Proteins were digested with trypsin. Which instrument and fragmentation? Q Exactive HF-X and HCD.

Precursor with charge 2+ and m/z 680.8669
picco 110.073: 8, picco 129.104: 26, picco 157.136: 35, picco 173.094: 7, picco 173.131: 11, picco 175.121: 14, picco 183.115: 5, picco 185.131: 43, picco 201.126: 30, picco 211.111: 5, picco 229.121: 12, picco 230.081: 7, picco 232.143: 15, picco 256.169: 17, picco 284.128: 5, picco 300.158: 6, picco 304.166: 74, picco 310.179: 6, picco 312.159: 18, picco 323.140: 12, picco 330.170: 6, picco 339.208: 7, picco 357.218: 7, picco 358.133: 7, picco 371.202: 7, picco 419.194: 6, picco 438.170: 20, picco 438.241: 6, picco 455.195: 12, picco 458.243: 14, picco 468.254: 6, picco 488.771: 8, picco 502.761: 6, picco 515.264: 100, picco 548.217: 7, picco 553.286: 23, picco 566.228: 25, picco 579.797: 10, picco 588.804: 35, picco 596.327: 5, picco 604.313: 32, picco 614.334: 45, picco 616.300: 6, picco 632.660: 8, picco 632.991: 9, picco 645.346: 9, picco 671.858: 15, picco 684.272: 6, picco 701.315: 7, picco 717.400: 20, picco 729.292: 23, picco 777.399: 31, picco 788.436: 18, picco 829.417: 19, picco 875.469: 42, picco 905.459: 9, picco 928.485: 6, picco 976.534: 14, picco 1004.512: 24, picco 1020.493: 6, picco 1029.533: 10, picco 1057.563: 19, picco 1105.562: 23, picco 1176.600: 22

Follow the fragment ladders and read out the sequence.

From precursor m/z 680.8669 and charge 2+, the neutral mass comes to 1359.719 Da.

y series, C-terminal end first, starting from the mass of water plus a proton (19.018):
y1 175.121: +156.103 = R
y2 304.166: +129.045 = E
y3 419.194: +115.028 = D
y5 604.313: +185.119 = a gap (could be G + K, in either order)
y6 717.400: +113.087 = L/I
y7 788.436: +71.036 = A
y8 875.469: +87.033 = S
y9 1004.512: +129.043 = E
y10 1105.562: +101.050 = T
y11 1176.600: +71.038 = A
From the final y ion to the whole peptide (MH+): 184.13 = a gap (could be A + L/I, in either order)

b ions: N-terminus first, starting mass one proton (1.007):
b2 185.131: +184.124 = a gap (could be A + L/I, in either order)
b3 256.169: +71.038 = A
b4 357.218: +101.049 = T
b? 1057.563: +700.345 = an unread stretch
From the end of the b ladder to the whole peptide (MH+, less water): 285.15 = a gap (could be E + R, or V + W, in either order)

Result: [gap 184.124]ATESAL[gap 185.119]DER, incomplete where a mass is shown. Read L as L or I.

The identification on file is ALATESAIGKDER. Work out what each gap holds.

184.124 = AL (calculated 184.121)
185.119 = GK (calculated 185.116)
The whole peptide comes to 1359.699 Da, against 1359.719 measured.

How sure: high
Peak assignments: 175.12 is y1, 304.17 is y2, 419.19 is y3, 604.31 is y5, 717.40 is y6, 788.44 is y7, 875.47 is y8, 438.24 is y8++, 1004.51 is y9, 502.76 is y9++, 1105.56 is y10, 553.29 is y10++, 1176.60 is y11, 588.80 is y11++, 645.35 is y12++, 185.13 is b2, 256.17 is b3, 357.22 is b4, 1057.56 is b11, 579.80 is y11-H2O++, 339.21 is b4-H2O, 468.25 is b5-H2O, 157.14 is a2, 671.86 is precursor-H2O++, 173.09 is int AT
Probable co-eluting peptide: EPNDQYVGPEGR, charge 2, m/z 680.82; its peaks: 232.14 is y2, 458.24 is y4, 515.26 is y5, 614.33 is y6, 777.40 is y7, 905.46 is y8, 1020.49 is y9